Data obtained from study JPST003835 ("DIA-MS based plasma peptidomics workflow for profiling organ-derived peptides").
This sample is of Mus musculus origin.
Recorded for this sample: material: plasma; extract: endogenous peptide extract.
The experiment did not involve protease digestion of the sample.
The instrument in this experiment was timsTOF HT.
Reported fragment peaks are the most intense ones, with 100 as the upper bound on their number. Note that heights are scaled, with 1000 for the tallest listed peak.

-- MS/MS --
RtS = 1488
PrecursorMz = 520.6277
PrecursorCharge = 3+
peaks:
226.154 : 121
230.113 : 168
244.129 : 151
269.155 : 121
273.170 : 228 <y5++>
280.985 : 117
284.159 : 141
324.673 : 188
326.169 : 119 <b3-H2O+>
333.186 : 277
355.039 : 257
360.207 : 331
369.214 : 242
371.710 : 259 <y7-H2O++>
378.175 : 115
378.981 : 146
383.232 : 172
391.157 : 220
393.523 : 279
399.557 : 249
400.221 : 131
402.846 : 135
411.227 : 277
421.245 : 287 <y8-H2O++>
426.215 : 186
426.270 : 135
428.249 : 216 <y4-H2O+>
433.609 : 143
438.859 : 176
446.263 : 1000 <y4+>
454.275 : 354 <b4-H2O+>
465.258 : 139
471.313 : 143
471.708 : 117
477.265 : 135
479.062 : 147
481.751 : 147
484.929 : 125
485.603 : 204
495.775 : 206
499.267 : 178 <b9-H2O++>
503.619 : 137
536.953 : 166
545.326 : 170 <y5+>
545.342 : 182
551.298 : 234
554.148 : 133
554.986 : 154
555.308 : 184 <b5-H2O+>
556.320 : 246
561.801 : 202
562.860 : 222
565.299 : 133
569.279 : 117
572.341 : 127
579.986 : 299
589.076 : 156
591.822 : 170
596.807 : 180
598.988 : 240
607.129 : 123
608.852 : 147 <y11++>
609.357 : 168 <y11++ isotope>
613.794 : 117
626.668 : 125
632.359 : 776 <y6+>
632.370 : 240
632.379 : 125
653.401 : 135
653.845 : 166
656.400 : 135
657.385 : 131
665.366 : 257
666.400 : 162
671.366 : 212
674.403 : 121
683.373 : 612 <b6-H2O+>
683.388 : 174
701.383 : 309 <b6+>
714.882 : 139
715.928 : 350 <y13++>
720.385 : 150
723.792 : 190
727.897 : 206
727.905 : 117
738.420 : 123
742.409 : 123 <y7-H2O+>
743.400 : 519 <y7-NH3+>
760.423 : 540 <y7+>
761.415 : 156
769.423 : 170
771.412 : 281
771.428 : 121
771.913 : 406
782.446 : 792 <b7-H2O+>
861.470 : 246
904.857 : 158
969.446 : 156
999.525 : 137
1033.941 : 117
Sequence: ETLKTQVQSVIDKA
Estimated confidence: 99%
Also possible: n/a
Calculated monoisotopic mass: 1558.8566 Da | Intensity explained: 34% | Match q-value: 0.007 | Protein match: Apolipoprotein A-I (Apoa1, Q00623) | Residues: 244-257 | Neutral mass: 1558.861 Da | Order not shown by the fragments: T2-L3, K4-Q6, I11-A14